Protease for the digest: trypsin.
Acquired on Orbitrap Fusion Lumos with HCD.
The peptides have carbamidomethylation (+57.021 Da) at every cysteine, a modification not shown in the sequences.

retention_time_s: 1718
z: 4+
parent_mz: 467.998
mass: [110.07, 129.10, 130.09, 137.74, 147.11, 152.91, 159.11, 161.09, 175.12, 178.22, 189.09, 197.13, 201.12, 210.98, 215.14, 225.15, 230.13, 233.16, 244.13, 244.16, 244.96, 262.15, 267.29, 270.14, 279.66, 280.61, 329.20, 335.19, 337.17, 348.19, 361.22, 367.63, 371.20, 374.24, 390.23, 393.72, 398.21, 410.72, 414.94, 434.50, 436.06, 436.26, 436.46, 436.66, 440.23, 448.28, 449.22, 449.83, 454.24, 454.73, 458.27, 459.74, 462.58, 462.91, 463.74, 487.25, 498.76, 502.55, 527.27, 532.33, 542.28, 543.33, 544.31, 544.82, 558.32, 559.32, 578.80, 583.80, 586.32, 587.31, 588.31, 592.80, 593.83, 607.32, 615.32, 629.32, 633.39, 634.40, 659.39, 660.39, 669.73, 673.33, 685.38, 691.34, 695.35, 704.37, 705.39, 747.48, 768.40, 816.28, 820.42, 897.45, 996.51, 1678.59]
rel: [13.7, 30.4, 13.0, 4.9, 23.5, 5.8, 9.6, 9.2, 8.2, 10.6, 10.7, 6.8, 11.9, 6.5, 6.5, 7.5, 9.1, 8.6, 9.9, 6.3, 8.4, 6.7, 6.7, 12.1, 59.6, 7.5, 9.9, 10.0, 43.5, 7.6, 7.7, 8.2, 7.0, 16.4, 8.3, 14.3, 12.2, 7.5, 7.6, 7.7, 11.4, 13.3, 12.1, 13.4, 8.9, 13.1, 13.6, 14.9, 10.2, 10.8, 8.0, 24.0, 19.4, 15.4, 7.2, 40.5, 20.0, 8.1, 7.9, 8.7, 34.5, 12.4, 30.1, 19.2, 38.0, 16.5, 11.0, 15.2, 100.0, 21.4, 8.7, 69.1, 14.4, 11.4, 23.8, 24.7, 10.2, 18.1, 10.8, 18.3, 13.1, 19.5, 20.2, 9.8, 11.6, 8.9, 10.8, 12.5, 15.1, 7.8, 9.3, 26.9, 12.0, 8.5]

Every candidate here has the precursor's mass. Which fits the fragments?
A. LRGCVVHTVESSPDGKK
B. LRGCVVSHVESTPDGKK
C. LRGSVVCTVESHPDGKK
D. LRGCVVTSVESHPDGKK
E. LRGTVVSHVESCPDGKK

D, which is LRGCVVTSVESHPDGKK.

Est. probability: 0.99
Fragment annotation:
- immonium H, 110.07
- y1-H2O, 129.10
- y1-NH3, 130.09
- y1, 147.11
- b4++, 244.13
- b7++, 393.72
- PDGK internal, 398.21
- y8-H2O++, 440.23
- y8++, 449.22
- prec-NH3++++, 463.74
- b4, 487.25
- y9++, 498.76
- y10++, 542.28
- y5, 544.31
- a5, 558.32
- y11-H2O++, 583.80
- b5, 586.32
- y11++, 592.80
- b6, 685.38
- y7, 768.40
- y8, 897.45
- y9, 996.51